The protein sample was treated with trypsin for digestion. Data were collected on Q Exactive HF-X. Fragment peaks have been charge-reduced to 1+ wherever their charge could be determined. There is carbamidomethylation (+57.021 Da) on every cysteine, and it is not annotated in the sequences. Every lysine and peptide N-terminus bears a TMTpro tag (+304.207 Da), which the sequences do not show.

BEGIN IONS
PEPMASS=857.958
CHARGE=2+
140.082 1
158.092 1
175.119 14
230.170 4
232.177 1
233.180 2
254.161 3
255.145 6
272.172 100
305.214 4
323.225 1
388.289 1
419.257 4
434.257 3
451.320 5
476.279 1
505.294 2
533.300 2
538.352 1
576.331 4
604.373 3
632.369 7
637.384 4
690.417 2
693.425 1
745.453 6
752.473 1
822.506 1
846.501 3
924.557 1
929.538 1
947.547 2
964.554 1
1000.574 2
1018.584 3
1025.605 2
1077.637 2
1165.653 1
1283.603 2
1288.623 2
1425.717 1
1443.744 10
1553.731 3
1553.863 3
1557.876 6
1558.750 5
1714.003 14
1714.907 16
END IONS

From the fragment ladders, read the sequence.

The neutral mass is 1713.901 Da for the 2+ precursor at m/z 857.958.

We read the b series from the N-terminus, starting from a proton (1.007):
b1 419.257: +418.250 = N with the terminal +304.21
b2 476.279: +57.022 = G
b3 533.300: +57.021 = G
b4 632.369: +99.069 = V
b5 745.453: +113.084 = L/I
b6 846.501: +101.048 = T
b7 947.547: +101.046 = T
b8 1018.584: +71.037 = A
b9 1165.653: +147.069 = F
b11 1443.744: +278.091 = perhaps D + Y, or F + M, or M + M(+15.99) (order unknown)
Beyond the last b ion, up to the whole peptide (MH+, less water): 253.15 = perhaps P + R (order unknown)

That gives NGGVLTTAF[gap 278.091][gap 253.15]; these steps do not settle the rest. L stands for leucine or isoleucine, which have the same mass.

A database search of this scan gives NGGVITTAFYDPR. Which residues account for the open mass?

YD accounts for the 278.091 gap (calc. 278.090).
PR accounts for the 253.15 gap (calc. 253.154).
The whole peptide comes to 1713.901 Da, against 1713.901 measured.

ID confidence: 99%
Matched peaks: 175.119 is y1 | 272.172 is y2 | 419.257 is b1 | 476.279 is b2 | 533.300 is b3 | 632.369 is b4 | 745.453 is b5 | 846.501 is b6 | 947.547 is b7 | 1018.584 is b8 | 1165.653 is b9 | 1443.744 is b11 | 158.092 is y1-17 | 254.161 is y2-18 | 255.145 is y2-17 | 929.538 is b7-18 | 1000.574 is b8-18 | 604.373 is a4 | 1714.907 is precursor | 305.214 is intact tag